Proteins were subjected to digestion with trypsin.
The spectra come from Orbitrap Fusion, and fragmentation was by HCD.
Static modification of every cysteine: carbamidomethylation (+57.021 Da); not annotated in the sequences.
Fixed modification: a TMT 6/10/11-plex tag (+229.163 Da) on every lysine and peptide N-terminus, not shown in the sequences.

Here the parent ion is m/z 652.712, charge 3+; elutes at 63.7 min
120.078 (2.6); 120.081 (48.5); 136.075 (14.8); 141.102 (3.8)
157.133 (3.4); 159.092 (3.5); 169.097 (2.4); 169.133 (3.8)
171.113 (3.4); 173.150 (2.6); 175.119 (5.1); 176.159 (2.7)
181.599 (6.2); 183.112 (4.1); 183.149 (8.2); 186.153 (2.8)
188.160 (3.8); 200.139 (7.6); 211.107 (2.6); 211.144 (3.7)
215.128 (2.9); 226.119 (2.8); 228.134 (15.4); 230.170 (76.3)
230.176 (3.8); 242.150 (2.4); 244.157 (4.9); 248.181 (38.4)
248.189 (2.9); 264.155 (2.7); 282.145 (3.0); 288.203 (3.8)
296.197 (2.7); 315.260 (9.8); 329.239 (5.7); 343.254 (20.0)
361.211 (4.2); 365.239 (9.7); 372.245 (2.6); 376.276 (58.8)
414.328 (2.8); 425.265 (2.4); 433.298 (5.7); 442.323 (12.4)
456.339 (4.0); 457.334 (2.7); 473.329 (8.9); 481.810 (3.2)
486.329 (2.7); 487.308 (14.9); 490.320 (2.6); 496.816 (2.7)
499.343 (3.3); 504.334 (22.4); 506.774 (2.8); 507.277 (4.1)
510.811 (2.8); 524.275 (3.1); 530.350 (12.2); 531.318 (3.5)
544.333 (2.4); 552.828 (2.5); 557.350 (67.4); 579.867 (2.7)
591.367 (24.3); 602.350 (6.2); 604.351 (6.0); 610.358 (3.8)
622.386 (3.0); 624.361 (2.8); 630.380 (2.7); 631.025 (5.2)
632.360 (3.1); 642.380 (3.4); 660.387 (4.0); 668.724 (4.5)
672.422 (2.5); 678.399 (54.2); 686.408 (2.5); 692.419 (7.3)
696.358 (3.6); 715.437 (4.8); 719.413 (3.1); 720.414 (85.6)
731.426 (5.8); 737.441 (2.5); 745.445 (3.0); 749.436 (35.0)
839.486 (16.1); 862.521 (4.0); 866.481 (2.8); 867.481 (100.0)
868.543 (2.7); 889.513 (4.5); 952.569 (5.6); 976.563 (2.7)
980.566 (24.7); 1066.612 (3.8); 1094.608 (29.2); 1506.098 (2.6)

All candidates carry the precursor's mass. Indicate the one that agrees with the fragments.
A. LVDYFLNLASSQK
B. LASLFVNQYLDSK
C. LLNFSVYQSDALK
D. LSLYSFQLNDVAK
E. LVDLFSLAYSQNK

Pick A, LVDYFLNLASSQK.

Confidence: 99%
Fragment ions: 120.08 = immonium F | 136.08 = immonium Y | 200.14 = LN-CO internal | 228.13 = LN internal | 230.17 = whole tag | 244.16 = y2-NH3++ | 315.26 = a1+ | 343.25 = b1+ | 376.28 = y1+ | 414.33 = a2+ | 442.32 = b2+ | 487.31 = y2-NH3+ | 504.33 = y2+ | 557.35 = b3+ | 591.37 = y3+ | 660.39 = y4-H2O+ | 678.40 = y4+ | 692.42 = a4+ | 720.41 = b4+ | 731.43 = y5-H2O+ | 749.44 = y5+ | 839.49 = a5+ | 862.52 = y6+ | 867.48 = b5+ | 952.57 = a6+ | 976.56 = y7+ | 980.57 = b6+ | 1066.61 = a7+ | 1094.61 = b7+